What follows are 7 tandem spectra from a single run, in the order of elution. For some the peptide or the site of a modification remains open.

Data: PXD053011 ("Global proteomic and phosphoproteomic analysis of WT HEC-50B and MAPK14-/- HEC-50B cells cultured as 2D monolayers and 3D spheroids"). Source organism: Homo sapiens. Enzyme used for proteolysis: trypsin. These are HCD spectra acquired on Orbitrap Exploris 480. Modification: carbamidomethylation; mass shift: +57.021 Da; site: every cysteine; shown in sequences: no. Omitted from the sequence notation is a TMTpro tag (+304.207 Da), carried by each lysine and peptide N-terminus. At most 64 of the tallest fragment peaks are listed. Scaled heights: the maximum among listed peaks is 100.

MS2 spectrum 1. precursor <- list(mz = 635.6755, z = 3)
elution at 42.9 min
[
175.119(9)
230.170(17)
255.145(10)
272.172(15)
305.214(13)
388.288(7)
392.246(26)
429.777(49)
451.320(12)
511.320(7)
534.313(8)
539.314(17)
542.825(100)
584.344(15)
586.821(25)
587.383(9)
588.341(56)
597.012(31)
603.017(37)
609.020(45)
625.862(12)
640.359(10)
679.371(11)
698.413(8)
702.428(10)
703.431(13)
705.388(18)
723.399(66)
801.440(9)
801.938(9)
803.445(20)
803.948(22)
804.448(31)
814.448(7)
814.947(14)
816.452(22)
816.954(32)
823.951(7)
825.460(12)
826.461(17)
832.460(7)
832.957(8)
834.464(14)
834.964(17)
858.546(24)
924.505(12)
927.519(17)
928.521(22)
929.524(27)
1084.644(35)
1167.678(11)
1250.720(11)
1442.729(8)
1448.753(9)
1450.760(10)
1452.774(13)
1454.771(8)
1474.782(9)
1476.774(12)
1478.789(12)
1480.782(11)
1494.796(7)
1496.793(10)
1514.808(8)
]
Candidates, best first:
- SFTT(+79.97)PEGPKPR	0.99
Modifications: phosphorylation on T4
Mass error: -0.4 ppm
Explained intensity: 39%
Protein's organism: Homo sapiens
Annotated peaks: 175.119 y1; 255.145 y2-NH3; 272.172 y2; 305.214 tag ion; 392.246 b1; 429.777 y5²⁺; 511.320 a2; 534.313 y7-NH3²⁺; 539.314 b2; 542.825 y7²⁺; 584.344 y8-H3PO4²⁺; 587.383 internal-GPK; 603.017 parent-H3PO4³⁺; 640.359 b3; 723.399 b4-H3PO4; 858.546 y5; 1084.644 y7; 1167.678 y8-H3PO4

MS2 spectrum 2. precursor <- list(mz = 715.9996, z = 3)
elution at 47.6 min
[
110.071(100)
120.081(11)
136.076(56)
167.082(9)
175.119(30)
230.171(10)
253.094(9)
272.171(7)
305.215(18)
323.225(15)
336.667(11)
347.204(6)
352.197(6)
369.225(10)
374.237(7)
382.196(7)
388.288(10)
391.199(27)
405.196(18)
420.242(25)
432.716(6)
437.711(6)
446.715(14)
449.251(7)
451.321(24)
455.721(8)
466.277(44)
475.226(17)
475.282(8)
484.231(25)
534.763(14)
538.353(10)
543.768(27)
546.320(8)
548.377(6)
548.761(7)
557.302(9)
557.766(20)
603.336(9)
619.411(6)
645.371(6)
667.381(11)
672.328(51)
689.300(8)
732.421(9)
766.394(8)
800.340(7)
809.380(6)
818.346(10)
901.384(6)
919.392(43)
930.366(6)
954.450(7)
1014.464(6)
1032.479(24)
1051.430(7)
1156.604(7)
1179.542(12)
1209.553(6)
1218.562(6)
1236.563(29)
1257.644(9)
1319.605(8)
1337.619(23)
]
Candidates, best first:
- DHDHTGFLTEY(+79.97)VATR	0.99
Modifications: phosphorylation on Y11
Mass error: -3.9 ppm
Explained intensity: 64%
Protein's organism: Homo sapiens
Annotated peaks: 110.071 immonium H; 120.081 immonium F; 136.076 immonium Y; 175.119 y1; 253.094 internal-HD; 305.215 tag ion; 336.667 b3²⁺; 347.204 y3; 405.196 b4²⁺; 420.242 b1; 446.715 b5-H2O²⁺; 455.721 b5²⁺; 475.226 b6-H2O²⁺; 484.231 b6²⁺; 548.761 b7-H2O²⁺; 557.302 b2; 557.766 b7²⁺; 672.328 b3; 689.300 y5; 800.340 y6-H2O; 809.380 b4; 818.346 y6; 901.384 y7-H2O; 919.392 y7; 1014.464 y8-H2O; 1032.479 y8; 1179.542 y9; 1218.562 y10-H2O; 1236.563 y10; 1319.605 y11-H2O; 1337.619 y11

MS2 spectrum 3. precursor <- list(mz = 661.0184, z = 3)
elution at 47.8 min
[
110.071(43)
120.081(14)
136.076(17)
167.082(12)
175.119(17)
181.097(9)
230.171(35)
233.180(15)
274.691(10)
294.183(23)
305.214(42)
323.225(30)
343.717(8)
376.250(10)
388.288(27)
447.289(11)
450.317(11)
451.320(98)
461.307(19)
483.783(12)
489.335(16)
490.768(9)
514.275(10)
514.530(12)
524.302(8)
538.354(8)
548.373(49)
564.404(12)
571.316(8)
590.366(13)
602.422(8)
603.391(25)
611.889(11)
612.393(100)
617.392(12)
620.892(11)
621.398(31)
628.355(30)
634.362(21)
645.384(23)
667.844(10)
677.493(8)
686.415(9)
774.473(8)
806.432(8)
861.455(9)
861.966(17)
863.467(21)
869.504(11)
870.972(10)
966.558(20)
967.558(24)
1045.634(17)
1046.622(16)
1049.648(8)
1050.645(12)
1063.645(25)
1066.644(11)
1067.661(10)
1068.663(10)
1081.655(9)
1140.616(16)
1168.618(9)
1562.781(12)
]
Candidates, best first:
- RGPSFMTSPS(+79.97)PK with an M+1 precursor	0.95
Modifications: phosphorylation on S10
Explained intensity: 24%
Protein's organism: Homo sapiens
Annotated peaks: 120.081 immonium F; 274.691 y2²⁺; 305.214 tag ion; 451.320 y1; 461.307 b1; 490.768 b6²⁺; 548.373 y2; 617.392 y3-H3PO4; 667.844 b10-H3PO4²⁺; 1140.616 a8; 1168.618 b8

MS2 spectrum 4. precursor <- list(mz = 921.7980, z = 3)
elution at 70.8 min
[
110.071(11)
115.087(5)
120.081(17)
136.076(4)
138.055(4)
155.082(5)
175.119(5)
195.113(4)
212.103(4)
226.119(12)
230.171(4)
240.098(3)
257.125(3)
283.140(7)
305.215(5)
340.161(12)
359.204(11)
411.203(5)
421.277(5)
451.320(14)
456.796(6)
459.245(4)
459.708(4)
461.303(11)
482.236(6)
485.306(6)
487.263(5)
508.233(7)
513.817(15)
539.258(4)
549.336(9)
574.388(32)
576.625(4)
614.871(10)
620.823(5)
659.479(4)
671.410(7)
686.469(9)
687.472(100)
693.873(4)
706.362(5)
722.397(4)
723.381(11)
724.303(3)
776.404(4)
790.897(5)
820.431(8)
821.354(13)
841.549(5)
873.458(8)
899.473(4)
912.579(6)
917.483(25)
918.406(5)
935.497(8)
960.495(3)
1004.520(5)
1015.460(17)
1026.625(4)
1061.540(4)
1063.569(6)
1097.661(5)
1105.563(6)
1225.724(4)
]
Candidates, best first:
- GVLLPGAGGAAGFGMTSPPPPTS(+79.97)PSR	0.90
- GVLLPGAGGAAGFGMTSPPPPT(+79.97)SPSR	0.05
Modifications: phosphorylation on S23
Mass error: -2.4 ppm
Explained intensity: 64%
Annotated peaks, taking the likeliest candidate: 120.081 immonium F; 155.082 internal-PG; 175.119 y1; 195.113 internal-PP; 226.119 internal-PGA; 257.125 internal-AGGA; 283.140 internal-PGAG; 305.215 tag ion; 340.161 internal-PGAGG; 359.204 y3; 459.245 y9-H3PO4²⁺; 459.708 y8²⁺; 461.303 b2; 508.233 y9²⁺; 574.388 b3; 659.479 a4; 687.472 b4; 723.381 y7-H3PO4; 724.303 y6; 820.431 y8-H3PO4; 821.354 y7; 841.549 b6; 912.579 b7; 917.483 y9-H3PO4; 918.406 y8; 1004.520 y10-H3PO4; 1015.460 y9; 1026.625 b9; 1097.661 b10; 1105.563 y11-H3PO4; 1225.724 b12

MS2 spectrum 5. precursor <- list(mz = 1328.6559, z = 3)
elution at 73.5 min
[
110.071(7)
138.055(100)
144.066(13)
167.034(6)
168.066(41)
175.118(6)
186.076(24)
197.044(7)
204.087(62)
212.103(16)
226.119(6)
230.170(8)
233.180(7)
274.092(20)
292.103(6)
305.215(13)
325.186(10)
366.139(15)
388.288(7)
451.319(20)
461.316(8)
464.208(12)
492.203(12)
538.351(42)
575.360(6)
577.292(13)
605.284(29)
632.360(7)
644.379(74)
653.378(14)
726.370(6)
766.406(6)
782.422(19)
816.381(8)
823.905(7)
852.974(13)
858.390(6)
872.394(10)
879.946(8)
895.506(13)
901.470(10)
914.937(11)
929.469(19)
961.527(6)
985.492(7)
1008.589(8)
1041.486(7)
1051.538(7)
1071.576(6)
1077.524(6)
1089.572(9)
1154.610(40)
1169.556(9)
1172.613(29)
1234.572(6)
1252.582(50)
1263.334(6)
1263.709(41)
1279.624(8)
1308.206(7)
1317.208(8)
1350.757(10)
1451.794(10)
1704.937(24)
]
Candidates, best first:
- RNS(+79.97)PMAQT(+79.97)PPCHLPNIPGVTSPGTLIEDSK with an M+1 precursor	0.98
Modifications: phosphorylation on S3 and phosphorylation on T8
Explained intensity: 45%
Protein's organism: Homo sapiens
Annotated peaks: 110.071 immonium H; 305.215 tag ion; 325.186 internal-LPN; 451.319 y1; 461.316 b1; 492.203 internal-PPCH; 538.351 y2; 575.360 b2; 605.284 internal-PPCHL; 632.360 y9²⁺; 644.379 b3-H3PO4; 653.378 y3; 782.422 y4; 852.974 y14²⁺; 872.394 b12-H3PO4²⁺; 895.506 y5; 1008.589 y6; 1041.486 b6; 1071.576 b7-H3PO4; 1169.556 b7; 1252.582 b8-H3PO4; 1263.709 y9; 1308.206 y22-H2O²⁺; 1317.208 y22²⁺; 1350.757 y10; 1451.794 y11; 1704.937 y14

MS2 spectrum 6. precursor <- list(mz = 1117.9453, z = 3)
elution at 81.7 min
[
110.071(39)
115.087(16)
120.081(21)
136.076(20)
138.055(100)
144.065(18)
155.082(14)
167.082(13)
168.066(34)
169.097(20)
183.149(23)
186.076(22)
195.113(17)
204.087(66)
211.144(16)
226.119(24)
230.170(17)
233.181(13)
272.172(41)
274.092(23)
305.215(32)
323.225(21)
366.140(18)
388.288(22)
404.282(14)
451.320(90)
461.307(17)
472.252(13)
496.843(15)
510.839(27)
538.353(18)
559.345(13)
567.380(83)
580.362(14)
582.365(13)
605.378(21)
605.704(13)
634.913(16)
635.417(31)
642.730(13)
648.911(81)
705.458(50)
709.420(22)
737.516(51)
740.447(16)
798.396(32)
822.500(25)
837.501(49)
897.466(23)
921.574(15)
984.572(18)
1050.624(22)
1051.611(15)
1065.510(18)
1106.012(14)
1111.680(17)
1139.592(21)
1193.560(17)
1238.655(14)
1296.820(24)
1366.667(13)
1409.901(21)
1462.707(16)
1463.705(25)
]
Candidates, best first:
- KPSVLYLPLTS(+79.97)PTAQMEAYVAEPR with an M+2 precursor	0.75
- KPSVLYLPLT(+79.97)SPTAQMEAYVAEPR with an M+2 precursor	0.10
Protein's organism: Homo sapiens
Annotated peaks, taking the likeliest candidate: 136.076 immonium Y; 272.172 y2; 305.215 tag ion; 461.307 b3²⁺; 472.252 y4; 510.839 b4²⁺; 567.380 b5²⁺; 648.911 b6²⁺; 705.458 b7²⁺; 737.516 b1; 1065.510 y9; 1193.560 y10; 1296.820 b6; 1409.901 b7; 1462.707 y13; 1463.705 y13 iso1

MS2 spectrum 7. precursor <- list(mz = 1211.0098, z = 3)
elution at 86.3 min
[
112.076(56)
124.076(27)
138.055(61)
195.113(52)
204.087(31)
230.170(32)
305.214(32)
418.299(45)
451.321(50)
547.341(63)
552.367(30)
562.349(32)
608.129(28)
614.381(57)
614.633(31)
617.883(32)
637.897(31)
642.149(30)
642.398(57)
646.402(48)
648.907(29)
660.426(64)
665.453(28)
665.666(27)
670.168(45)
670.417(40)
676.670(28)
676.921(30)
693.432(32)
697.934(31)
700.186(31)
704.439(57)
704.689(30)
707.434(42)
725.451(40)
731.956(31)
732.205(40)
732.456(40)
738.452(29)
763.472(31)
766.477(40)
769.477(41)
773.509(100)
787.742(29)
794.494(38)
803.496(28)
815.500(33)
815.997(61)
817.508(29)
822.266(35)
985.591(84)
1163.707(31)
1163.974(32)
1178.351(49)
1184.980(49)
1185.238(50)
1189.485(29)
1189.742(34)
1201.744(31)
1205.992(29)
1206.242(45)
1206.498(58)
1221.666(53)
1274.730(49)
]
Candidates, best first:
- LELLPDPLLRPS(+79.97)PLLATGQPAGSEDLTK with an M+1 precursor	0.85
Modifications: phosphorylation on S12
Explained intensity: 23%
Protein's organism: Homo sapiens
Annotated peaks: 305.214 tag ion; 418.299 b1; 451.321 y1; 547.341 b2; 552.367 y2; 660.426 b3; 665.453 y3; 773.509 b4; 815.997 b12-H3PO4²⁺; 985.591 b6; 1221.666 y9